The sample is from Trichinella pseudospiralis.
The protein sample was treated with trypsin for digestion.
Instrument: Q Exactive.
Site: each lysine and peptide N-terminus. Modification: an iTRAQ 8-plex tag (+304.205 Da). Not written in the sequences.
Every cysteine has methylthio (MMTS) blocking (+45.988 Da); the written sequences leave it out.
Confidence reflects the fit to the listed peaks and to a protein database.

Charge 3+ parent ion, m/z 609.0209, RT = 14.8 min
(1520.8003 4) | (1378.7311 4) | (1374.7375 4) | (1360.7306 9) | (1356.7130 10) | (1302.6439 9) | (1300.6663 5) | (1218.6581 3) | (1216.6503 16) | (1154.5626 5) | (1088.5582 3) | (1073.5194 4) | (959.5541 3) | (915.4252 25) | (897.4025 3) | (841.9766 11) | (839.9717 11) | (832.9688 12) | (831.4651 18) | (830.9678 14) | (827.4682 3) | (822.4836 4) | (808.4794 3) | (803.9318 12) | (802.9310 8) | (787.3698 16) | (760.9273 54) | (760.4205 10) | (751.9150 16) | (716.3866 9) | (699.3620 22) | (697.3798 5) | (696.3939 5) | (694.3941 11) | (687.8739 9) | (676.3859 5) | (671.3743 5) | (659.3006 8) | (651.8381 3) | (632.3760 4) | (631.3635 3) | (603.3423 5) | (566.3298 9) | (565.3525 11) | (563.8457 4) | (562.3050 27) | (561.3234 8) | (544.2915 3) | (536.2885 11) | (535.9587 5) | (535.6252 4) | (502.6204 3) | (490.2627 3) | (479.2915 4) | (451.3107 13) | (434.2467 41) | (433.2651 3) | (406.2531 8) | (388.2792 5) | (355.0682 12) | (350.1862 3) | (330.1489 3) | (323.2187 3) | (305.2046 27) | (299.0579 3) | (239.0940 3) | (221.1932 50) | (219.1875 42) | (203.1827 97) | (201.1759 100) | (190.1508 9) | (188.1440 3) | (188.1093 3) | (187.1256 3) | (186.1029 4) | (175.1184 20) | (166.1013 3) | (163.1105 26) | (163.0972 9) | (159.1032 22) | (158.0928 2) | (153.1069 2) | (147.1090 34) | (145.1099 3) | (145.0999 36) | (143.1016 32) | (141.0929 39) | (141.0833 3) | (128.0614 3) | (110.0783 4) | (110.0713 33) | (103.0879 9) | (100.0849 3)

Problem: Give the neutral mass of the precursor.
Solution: With 1.00728 as the proton mass, (m/z − 1.00728) × 3 = 1824.041 Da.

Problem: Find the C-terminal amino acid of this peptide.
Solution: That is lysine (K).

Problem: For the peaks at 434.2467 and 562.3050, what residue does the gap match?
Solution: The gap comes to 128.0583. The residue that fits is glutamine (Q), residue mass 128.0586.

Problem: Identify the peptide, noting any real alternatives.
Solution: EQHKENK
Conf.: 0.90

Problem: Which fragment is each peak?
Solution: 451.3107 (y1) | 565.3525 (y2) | 694.3941 (y3) | 563.8457 (y4++) | 632.3760 (y5++) | 434.2467 (b1) | 562.3050 (b2) | 699.3620 (b3) | 350.1862 (b3++) | 566.3298 (b4++) | 1374.7375 (b6) | 687.8739 (b6++) | 676.3859 (y3-H2O) | 544.2915 (b2-H2O) | 406.2531 (a1) | 671.3743 (a3) | 603.3423 (precursor-NH3+++) | 110.0713 (Imm-H)

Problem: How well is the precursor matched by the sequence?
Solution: The error is -11.7 ppm, given a calculated m/z of 609.0280.

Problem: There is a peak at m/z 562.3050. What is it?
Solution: The peak at m/z 562.3050 belongs to b2, i.e. the first 2 residues (EQ), charge 1+.

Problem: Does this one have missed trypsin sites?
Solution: The chain stayed uncut after K4, which makes 1.